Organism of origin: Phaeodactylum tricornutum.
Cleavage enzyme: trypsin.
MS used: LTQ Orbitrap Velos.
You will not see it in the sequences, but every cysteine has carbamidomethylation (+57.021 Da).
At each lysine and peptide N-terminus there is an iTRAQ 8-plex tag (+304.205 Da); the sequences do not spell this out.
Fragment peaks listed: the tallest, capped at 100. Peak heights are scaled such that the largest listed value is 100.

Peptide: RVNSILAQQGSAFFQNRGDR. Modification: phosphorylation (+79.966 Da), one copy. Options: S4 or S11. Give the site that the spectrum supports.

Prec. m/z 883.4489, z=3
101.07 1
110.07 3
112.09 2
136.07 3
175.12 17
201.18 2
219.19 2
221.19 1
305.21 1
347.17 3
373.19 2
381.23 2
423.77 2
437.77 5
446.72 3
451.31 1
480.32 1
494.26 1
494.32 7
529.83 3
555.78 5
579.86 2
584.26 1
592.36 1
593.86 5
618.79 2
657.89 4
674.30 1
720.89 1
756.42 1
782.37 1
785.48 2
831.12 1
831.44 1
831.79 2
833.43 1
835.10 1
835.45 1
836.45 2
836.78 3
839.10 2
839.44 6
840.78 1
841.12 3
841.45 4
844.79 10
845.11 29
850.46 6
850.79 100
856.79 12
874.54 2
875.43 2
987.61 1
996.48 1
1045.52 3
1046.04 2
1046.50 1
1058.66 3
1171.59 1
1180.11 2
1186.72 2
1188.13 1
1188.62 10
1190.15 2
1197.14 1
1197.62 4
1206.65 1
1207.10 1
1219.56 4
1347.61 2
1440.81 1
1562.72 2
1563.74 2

Answer: S11 (RVNSILAQQGS(ph)AFFQNRGDR). The signal assigned to b(5)^2+ at 437.77, b(6)^2+ at 494.32 and b(8)^2+ at 593.86 is compatible with S11 and not with S4.

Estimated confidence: 99%
Fragment annotation: 101.07 is imm(Q), 112.09 is imm(R-NH3), 175.12 is y(1), 305.21 is tag ion, 347.17 is y(3), 373.19 is y(6)^2+, 381.23 is b(4)^2+, 437.77 is b(5)^2+, 446.72 is y(7)^2+, 494.32 is b(6)^2+, 529.83 is b(7)^2+, 555.78 is y(9)^2+, 593.86 is b(8)^2+, 618.79 is y(11)-H3PO4^2+, 657.89 is b(9)^2+, 756.42 is b(12)-H3PO4^2+, 782.37 is y(14)-H3PO4^2+, 850.79 is prec-H3PO4^3+, 874.54 is b(5), 987.61 is b(6), 1045.52 is y(19)-H3PO4^2+, 1058.66 is b(7), 1171.59 is b(18)-NH3^2+, 1180.11 is b(18)^2+, 1186.72 is b(8), 1188.62 is b(19)-H3PO4^2+, 1440.81 is b(11)-H3PO4, 1563.74 is y(14)-H3PO4